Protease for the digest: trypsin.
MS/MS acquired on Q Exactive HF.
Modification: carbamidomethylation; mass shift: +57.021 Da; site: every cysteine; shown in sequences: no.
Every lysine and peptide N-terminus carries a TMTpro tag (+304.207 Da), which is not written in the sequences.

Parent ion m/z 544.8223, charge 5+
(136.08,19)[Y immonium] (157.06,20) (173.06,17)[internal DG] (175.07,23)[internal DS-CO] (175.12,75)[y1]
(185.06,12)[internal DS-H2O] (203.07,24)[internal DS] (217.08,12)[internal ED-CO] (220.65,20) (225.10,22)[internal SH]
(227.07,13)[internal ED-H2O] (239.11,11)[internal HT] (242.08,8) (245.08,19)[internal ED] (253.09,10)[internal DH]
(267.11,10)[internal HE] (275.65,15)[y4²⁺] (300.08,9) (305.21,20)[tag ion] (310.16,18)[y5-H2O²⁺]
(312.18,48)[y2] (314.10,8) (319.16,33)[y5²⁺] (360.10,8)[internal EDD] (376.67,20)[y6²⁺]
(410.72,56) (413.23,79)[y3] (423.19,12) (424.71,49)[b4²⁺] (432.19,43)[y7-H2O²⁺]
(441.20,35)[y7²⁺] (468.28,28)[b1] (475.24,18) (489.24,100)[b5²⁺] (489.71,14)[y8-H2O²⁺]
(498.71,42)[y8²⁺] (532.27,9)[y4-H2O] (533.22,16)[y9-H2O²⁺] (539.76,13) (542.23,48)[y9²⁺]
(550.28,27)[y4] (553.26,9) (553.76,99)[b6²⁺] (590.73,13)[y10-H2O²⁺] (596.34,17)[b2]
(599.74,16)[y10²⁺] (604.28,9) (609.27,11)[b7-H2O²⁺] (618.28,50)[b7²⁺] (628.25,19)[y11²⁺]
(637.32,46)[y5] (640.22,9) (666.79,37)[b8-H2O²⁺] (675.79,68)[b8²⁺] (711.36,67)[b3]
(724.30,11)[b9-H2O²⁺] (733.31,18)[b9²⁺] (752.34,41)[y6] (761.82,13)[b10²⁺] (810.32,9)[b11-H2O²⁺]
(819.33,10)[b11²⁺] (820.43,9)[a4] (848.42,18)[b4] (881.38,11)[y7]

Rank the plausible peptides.
1. YQDHEEEDDGDSDEDSHTHR [99%]

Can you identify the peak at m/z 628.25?
The annotation at m/z 628.25 is y11²⁺, which stands for the last 11 residues (GDSDEDSHTHR), charge 2+.

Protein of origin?
Histidine rich calcium binding protein (Hrc, G5E8J6), residues 238 to 257.

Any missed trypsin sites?
Missed cleavages: none.

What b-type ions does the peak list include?
b1, b2, b3, b4, b5, b6, b7, b8, b9, b10 and b11.